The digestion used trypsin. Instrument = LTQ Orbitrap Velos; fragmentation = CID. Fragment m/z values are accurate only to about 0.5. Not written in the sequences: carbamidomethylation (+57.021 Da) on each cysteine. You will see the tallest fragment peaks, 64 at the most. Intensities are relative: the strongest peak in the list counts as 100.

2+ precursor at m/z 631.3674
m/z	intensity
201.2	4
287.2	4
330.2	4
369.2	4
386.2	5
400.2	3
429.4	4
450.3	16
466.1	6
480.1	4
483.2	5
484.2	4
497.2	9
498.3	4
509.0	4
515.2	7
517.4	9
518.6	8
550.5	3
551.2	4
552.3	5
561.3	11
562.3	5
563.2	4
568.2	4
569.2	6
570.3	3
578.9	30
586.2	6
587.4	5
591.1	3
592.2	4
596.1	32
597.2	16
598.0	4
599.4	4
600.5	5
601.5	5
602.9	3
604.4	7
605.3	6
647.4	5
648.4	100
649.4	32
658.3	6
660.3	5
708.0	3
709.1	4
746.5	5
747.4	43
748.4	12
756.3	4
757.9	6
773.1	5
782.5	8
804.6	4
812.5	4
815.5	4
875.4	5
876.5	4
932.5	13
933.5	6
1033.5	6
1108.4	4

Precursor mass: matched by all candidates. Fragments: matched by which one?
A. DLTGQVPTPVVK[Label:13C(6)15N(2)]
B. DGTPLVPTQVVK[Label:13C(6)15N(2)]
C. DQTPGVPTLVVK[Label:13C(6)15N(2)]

Answer: A, DLTGQVPTPVVK[Label:13C(6)15N(2)]. The matched b and y ions number 11 for A, 1 for B and 2 for C.

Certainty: 0.99
Interpreted peaks: {"a2": 201.2, "b3": 330.2, "b4-H2O": 369.2, "y4": 450.3, "b5-H2O": 497.2, "b5": 515.2, "y10^2": 517.4, "y5": 551.2, "y6": 648.4, "y6 M+1": 649.4, "y7": 747.4, "y7 M+1": 748.4, "b8": 812.5, "y8": 875.4, "y9": 932.5, "y9 M+1": 933.5}